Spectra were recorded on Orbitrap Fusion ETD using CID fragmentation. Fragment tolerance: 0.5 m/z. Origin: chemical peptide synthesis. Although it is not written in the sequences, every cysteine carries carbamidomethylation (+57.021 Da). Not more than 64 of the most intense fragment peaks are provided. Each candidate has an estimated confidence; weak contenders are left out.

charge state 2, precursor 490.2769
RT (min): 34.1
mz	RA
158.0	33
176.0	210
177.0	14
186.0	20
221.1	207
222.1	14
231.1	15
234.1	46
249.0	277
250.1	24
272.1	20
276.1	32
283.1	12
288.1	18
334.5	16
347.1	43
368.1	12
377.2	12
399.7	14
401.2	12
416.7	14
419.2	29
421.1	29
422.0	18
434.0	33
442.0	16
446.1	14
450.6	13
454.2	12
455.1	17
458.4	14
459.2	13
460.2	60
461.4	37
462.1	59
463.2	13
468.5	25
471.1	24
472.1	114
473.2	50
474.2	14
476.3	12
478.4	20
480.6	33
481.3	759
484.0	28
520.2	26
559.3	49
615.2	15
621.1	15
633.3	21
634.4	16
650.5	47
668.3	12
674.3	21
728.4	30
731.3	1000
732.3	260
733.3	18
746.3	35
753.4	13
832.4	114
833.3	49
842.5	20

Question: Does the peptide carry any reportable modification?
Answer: No, there is none to report.

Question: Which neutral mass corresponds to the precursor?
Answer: In daltons, 978.539, from (m/z − 1.00728) × 2.

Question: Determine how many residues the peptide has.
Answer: It has 9 residues.

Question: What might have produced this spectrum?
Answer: FTGDVLLSK
Est. probability: 0.99

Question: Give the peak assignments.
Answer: y2 = 234.1; y3 = 347.1; y4 = 460.2; y5 = 559.3; y6 = 674.3; y7 = 731.3; y8 = 832.4; b2 = 249.0; b4 = 421.1; b5 = 520.2; b6 = 633.3; b7 = 746.3; b8 = 833.3; b7-H2O = 728.4; a2 = 221.1; prec-H2O²⁺ = 481.3; y7 13C = 732.3

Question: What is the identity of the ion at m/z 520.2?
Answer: You are looking at b5 at m/z 520.2, which corresponds to the first 5 residues (FTGDV), charge 1+.

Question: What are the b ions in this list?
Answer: b2, b4, b5, b6, b7 and b8.